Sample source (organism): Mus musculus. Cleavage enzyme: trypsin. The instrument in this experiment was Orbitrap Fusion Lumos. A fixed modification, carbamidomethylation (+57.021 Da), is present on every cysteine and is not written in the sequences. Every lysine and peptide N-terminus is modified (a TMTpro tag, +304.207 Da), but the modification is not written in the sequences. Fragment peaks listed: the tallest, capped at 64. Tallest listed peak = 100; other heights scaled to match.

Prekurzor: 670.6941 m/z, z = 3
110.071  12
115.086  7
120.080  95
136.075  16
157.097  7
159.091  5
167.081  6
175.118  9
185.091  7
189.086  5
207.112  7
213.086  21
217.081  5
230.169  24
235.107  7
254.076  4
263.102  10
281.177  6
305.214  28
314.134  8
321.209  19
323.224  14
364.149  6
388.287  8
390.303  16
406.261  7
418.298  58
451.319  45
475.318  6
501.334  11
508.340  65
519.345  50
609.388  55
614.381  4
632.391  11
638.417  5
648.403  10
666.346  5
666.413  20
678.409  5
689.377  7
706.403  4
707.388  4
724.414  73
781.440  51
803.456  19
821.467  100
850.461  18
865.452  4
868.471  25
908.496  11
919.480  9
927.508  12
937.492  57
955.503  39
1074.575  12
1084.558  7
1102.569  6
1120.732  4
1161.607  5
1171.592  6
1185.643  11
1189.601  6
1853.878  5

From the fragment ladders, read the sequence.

The precursor at m/z 670.6941, charge 3+, has a neutral mass of 2009.060 Da.

y series (read from the C-terminus; start 19.018, water plus a proton):
y1 451.319: +432.301 = K(+304.21)
y2 508.340: +57.021 = G
y3 609.388: +101.048 = T
y4 724.414: +115.026 = possibly D
y5 821.467: +97.053 = P
y6 908.496: +87.029 = S
Delta (MH+ - last y): 1101.57 = a gap that this step does not resolve

Start at 1.007 (a proton) and follow the b series from the N-terminus:
b1 418.298: +417.291 = L/I with the terminal +304.21
b2 519.345: +101.047 = T
b3 666.413: +147.068 = F
b4 781.440: +115.027 = D
b5 868.471: +87.031 = S
b6 955.503: +87.032 = S
b7 1102.569: +147.066 = F
b8 1189.601: +87.032 = S

These singly charged ions give only part of the sequence: LTFDSSFSP<gap 115.026>TGK. Mass does not tell L from I, so L stands for either.

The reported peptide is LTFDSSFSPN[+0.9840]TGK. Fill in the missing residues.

Gap 115.026 -> N[+0.9840] (115.027)
The whole peptide comes to 2009.060 Da, against 2009.060 measured.

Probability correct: 99%
Peak annotations: 821.47 (y5), 120.08 (immonium F), 724.41 (y4), 508.34 (y2), 418.30 (b1), 937.49 (b6-H2O), 609.39 (y3), 781.44 (b4), 519.35 (b2), 451.32 (y1), 955.50 (b6), 305.21 (cleaved tag), 868.47 (b5), 213.09 (int(PN[+0.9840])), 666.41 (b3), 803.46 (y5-H2O), 850.46 (b5-H2O), 390.30 (a1), 927.51 (a6), 1074.58 (a7), 908.50 (y6), 501.33 (b2-H2O), 263.10 (int(FD)), 648.40 (b3-H2O), 314.13 (int(PN[+0.9840]T)), 157.10 (int(SP-CO)), 235.11 (int(SF)), 207.11 (int(SF-CO)), 1084.56 (b7-H2O), 185.09 (int(SP)), 1102.57 (b7), 364.15 (int(TFD)), 1171.59 (b8-H2O), 1189.60 (b8), 167.08 (int(SP-H2O)), 1161.61 (a8), 189.09 (int(N[+0.9840]T-CO)), 217.08 (int(N[+0.9840]T)), 638.42 (a3), 707.39 (y4-NH3), 706.40 (y4-H2O)